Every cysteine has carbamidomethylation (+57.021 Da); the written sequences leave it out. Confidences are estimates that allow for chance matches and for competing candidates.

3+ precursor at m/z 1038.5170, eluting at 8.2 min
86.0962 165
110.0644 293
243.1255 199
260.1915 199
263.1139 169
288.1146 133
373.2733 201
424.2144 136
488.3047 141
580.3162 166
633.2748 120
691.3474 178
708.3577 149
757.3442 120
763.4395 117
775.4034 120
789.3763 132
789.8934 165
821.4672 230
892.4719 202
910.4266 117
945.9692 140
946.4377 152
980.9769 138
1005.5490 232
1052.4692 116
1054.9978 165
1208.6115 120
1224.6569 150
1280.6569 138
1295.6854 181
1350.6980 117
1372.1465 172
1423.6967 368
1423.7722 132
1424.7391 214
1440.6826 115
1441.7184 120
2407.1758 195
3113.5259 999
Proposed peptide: KGVSAHQITTGEACHLEASMIEGAFDLLK
Est. probability: 0.90
Mods: only the fixed ones; Formula: C134H217N37O44S2; Explained intensity: 56%; Backbone bonds with an ion: 14 of 28; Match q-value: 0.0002; Species: Helicobacter pylori; Residues the ladder does not order: K1-H6, Q7-I8, T9-A13, S19-M20, G23-F25, L28-K29
Assigned peaks: 3113.5259 (parent) | 1423.6967 (y13) | 1005.5490 (y9) | 821.4672 (b8) | 892.4719 (y8) | 373.2733 (y3) | 260.1915 (y2) | 691.3474 (b7-NH3) | 580.3162 (b6) | 1054.9978 (b20^2) | 86.0962 (imm L/I) | 488.3047 (y4) | 945.9692 (b18^2) | 980.9769 (b19-NH3^2) | 1280.6569 (b13) | 789.3763 (b15^2) | 763.4395 (y7) | 910.4266 (b17^2) | 1440.6826 (b14)

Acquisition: Experimental condition: organism: Helicobacter pylori. Digest: trypsin.